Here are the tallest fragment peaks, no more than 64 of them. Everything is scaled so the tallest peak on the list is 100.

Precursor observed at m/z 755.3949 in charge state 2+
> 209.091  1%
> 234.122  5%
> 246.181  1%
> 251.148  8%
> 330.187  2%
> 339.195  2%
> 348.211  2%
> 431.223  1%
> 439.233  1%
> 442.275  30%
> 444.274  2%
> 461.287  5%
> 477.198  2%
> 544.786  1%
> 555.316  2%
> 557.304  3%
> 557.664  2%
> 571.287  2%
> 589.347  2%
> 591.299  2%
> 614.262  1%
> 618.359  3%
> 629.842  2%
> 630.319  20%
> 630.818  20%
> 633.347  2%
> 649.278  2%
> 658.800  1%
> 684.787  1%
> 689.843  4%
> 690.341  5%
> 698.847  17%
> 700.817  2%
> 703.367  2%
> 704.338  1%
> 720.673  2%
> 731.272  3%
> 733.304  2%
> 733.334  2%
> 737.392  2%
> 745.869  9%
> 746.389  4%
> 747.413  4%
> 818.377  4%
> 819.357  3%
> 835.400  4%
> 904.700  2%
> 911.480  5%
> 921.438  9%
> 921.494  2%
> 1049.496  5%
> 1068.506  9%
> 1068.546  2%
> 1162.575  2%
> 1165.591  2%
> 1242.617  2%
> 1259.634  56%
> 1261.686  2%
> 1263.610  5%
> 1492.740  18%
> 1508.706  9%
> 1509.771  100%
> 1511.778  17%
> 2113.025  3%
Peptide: LHPLQSYNDPAVR [99%]
Modified residues: none; Theoretical neutral mass: 1508.7736 Da; Mass error: +1.1 ppm; Matched intensity: 68%; Bond coverage: 7 of 12
What each peak is: b2 at 251.148, b3-H2O at 330.187, y4 at 442.275, b4 at 461.287, y5 at 557.304, b5 at 589.347, y11++ at 630.319, y11++ isotope at 630.818, y12-H2O++ at 689.843, y12-NH3++ at 690.341, y12++ at 698.847, parent-H2O++ at 746.389, y8 at 921.438, y9 at 1049.496, b9 at 1068.506, y10 at 1162.575, y11-NH3 at 1242.617, y11 at 1259.634, parent at 1509.771

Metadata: The peptides come from proteins digested with trypsin. Mass spectrometer used: timsTOF Pro.